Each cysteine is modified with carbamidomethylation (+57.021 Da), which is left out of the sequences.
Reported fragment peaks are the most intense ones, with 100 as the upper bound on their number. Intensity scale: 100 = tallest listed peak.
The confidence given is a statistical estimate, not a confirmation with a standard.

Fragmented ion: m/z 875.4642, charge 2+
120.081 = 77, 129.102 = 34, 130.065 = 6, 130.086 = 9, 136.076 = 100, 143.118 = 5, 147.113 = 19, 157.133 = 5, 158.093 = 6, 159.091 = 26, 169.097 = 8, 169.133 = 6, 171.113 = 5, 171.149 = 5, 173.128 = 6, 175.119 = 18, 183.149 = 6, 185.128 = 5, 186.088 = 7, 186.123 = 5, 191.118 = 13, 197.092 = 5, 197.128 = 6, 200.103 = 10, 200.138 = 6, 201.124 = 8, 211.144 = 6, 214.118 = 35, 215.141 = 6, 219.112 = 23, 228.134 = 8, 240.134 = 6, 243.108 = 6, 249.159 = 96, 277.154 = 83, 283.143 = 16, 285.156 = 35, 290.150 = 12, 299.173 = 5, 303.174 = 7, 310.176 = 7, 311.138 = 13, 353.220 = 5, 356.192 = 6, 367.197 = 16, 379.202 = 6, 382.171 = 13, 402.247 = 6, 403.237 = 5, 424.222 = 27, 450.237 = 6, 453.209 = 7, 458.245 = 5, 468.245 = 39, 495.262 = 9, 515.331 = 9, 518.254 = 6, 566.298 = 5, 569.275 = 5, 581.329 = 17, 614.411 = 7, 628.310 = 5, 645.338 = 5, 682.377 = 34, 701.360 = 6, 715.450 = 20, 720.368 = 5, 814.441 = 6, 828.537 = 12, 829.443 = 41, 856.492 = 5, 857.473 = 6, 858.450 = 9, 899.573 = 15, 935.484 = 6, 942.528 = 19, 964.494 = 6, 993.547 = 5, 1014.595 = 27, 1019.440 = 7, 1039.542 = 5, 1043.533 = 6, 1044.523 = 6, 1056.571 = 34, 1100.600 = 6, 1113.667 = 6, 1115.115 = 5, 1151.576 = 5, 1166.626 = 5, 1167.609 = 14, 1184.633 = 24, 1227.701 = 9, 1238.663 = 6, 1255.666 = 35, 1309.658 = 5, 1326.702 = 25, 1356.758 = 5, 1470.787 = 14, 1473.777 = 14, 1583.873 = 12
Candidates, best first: {"LYFAAQNLFTITGYK": "high"}
Mods: none
Formula: C85H124N18O22
Theoretical neutral mass: 1748.9138 Da
Mass error: +0.1 ppm
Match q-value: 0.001
Observed mass: 1748.914 Da
Order not fixed by the main ion series: L1-Y2
Peak assignments: 136.076 = immonium Y, 249.159 = a2, 277.154 = b2, 120.081 = immonium F, 829.443 = y7, 468.245 = y4, 1255.666 = y11, 1056.571 = y9, 682.377 = y6, 129.102 = y1-H2O, 424.222 = b3, 1326.702 = y12, 1184.633 = y10, 219.112 = int. FA, 147.113 = y1, 942.528 = y8, 581.329 = y5, 367.197 = y3, 283.143 = int. YF-CO, 1473.777 = y13, 1167.609 = y10-NH3, 191.118 = int. FA-CO, 311.138 = int. YF, 290.150 = int. FAA, 200.103 = int. AQ, 130.086 = y1-NH3, 495.262 = b4, 228.134 = int. NL, 310.176 = y2, 453.209 = int. YFAA, 197.128 = int. TI-H2O, 243.108 = int. QN, 200.138 = int. NL-CO, 356.192 = int. QNL, 450.237 = y4-H2O, 215.141 = int. TI, 1166.626 = y10-H2O, 566.298 = b5, 1039.542 = y9-NH3

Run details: Enzymatic digestion was performed using trypsin. Instrument: Q Exactive HF, HCD.